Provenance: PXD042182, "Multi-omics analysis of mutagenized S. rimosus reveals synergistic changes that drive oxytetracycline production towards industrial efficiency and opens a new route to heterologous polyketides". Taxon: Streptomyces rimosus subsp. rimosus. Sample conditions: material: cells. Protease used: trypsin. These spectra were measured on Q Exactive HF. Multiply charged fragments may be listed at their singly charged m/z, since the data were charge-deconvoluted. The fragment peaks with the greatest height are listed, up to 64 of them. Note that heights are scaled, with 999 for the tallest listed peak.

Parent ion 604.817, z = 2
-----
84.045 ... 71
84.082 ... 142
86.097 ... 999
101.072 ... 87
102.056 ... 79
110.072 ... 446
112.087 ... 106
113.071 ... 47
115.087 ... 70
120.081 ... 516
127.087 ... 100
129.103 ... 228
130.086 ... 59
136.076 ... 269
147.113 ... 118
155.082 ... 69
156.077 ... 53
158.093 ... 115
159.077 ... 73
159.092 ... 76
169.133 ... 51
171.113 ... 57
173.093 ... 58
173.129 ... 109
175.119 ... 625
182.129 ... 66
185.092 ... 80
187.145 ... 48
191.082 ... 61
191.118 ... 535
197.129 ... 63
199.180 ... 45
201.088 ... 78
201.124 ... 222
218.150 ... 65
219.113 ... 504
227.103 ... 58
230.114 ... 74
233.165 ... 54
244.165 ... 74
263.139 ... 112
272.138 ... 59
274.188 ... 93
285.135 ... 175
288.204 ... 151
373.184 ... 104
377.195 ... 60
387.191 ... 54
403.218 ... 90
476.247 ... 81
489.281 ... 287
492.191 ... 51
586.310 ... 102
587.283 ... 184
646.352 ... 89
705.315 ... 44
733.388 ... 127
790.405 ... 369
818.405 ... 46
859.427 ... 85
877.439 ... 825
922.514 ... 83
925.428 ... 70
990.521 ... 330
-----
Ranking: {"AFLSGSGLTAER": "99%"}
PTMs: none | Chemical formula: C52H85N15O18 | Calculated mass: 1207.6197 Da | Intensity explained: 59% | Bonds covered: 7 of 11 | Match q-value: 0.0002 | Source protein: HTH-type transcriptional repressor GlcR (glcR, A0ABY3YZD9) | Location: 157-168 | Protein's organism: Streptomyces rimosus | Residues the ladder does not order: A1-F2, G7-L8, T9-E11
Ion assignments:
- 86.097: imm(L/I)
- 877.439: y9
- 175.119: y1
- 191.118: a2
- 120.081: imm(F)
- 219.113: b2
- 790.405: y8
- 990.521: y10
- 201.124: int LS
- 733.388: b8
- 158.093: y1-NH3
- 173.129: int LS-CO
- 112.087: imm(R-NH3)
- 646.352: y6
- 859.427: y9-H2O
- 476.247: b5
- 102.056: imm(E)
- 201.088: int AE
- 84.045: imm(E-H2O)
- 155.082: int TA-H2O
- 173.093: int TA
- 171.113: int GL
- 387.191: y8-NH3++